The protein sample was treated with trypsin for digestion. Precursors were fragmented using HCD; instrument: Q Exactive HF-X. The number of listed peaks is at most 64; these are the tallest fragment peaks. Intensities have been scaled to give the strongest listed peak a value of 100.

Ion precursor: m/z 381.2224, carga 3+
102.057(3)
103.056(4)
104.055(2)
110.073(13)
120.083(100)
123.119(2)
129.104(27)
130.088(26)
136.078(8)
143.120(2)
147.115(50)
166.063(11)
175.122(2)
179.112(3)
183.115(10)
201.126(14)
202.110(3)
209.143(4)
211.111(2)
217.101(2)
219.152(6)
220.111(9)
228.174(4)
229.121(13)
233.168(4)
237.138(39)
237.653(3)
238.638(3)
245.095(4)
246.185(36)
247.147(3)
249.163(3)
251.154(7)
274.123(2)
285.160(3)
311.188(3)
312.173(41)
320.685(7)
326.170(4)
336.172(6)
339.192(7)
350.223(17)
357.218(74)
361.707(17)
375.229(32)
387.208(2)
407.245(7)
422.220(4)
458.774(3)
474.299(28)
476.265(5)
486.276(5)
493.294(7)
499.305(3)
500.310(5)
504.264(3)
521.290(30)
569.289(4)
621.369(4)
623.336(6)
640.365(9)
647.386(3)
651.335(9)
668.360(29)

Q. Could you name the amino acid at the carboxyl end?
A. That is lysine (K).

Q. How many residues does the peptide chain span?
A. It has 10 residues.

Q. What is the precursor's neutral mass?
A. 1140.645 Da, calculated as (m/z − 1.00728) × 3.

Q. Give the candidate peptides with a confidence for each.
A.
1. VHLGNFVEVK | very high

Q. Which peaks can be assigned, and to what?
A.
mz,ion
102.057,imm. E
110.073,imm. H
120.083,imm. F
129.104,y1-H2O
130.088,y1-NH3
147.115,y1
179.112,y3-H2O 2+
201.126,internal VE-CO
209.143,a2
211.111,internal VE-H2O
219.152,internal FV-CO
228.174,y2-H2O
229.121,internal VE
237.138,b2
237.653,y4 2+
246.185,y2
247.147,internal FV
251.154,internal HL
285.160,internal LGN
311.188,y5 2+
326.170,b6-NH3 2+
350.223,b3
357.218,y3-H2O
375.229,y3
407.245,b4
422.220,internal HLGN
474.299,y4
493.294,a5
504.264,b5-NH3
521.290,b5
621.369,y5
640.365,a6
651.335,b6-NH3
668.360,b6